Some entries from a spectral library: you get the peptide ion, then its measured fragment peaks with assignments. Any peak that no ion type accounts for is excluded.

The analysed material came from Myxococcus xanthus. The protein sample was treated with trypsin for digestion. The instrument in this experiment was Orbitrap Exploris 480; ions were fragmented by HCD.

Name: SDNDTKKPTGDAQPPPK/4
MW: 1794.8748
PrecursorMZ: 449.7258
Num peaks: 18
317.107 33 b3+
323.208 45 y3-H2O+
341.219 794 y3+
371.155 53 int(PTGD)
415.109 29 b4-NH3+
432.139 103 b4+
438.272 999 y4+
442.195 46 int(PTGDA)
459.220 39 int(NDTK)
533.179 44 b5+
549.305 93 y5-NH3+
570.291 98 y16+++
571.754 53 b11-NH3++
580.265 238 b11++
607.274 91 b12-NH3++
615.785 177 b12++
679.804 30 b13++
789.364 31 b7+
Confidence in the match: near certain